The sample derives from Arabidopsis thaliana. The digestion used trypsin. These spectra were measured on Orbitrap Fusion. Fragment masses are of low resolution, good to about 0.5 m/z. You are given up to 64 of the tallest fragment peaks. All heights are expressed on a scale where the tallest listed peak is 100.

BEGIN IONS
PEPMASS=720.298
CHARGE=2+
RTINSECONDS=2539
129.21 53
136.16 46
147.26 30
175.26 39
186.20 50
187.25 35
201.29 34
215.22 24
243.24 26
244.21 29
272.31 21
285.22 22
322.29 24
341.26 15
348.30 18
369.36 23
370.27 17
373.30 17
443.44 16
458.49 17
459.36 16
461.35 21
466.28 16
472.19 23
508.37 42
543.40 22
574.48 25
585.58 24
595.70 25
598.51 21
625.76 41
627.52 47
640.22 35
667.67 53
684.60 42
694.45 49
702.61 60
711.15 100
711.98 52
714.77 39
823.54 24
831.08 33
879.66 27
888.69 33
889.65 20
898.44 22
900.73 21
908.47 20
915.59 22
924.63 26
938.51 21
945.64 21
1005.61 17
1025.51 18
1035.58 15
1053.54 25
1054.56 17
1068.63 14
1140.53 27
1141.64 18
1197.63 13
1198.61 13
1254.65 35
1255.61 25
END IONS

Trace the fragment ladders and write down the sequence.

A neutral mass of 1438.581 Da follows from the precursor at m/z 720.298 with charge 2+.

Starting from water plus a proton (19.018), the y series reads from the C-terminus:
y1 175.26: +156.24 = R
y2 322.29: +147.03 = F
y 508.37: +186.08 = perhaps W, or A + D, or E + G, or S + V (order unknown)
y 694.45: +186.08 = W
y 823.54: +129.09 = E
y 938.51: +114.97 = D
y 1053.54: +115.03 = D
y 1140.53: +86.99 = S
y 1197.63: +57.10 = G
y 1254.65: +57.02 = G
From: last y ion; to: whole peptide (MH+); difference: 184.94 = perhaps A + N, or G + K/Q (order unknown)

b series, reading in from the N-terminus, initial value a proton (1.007):
b2 186.20: +185.19 = perhaps A + N, or G + K/Q (order unknown)
b3 243.24: +57.04 = G

So far the sequence reads {185.19}GGSDDEW{186.08}FR, with masses in place of the unread parts.

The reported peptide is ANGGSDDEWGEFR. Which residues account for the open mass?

Gap 185.19 -> AN (185.080)
Gap 186.08 -> GE (186.064)
Peptide mass: 1438.575 Da (calculated).

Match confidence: firm, 99%
Annotation: y1 = 175.26, y2 = 322.29, y4 = 508.37, y5 = 694.45, y6 = 823.54, y7 = 938.51, y8 = 1053.54, y9 = 1140.53, y10 = 1197.63, y11 = 1254.65, b2 = 186.20, b3 = 243.24, b5-H2O = 369.36, a3 = 215.22, a4 = 272.31, prec-H2O 2+ = 711.15, y8 13C = 1054.56, y9 13C = 1141.64, y11 13C = 1255.61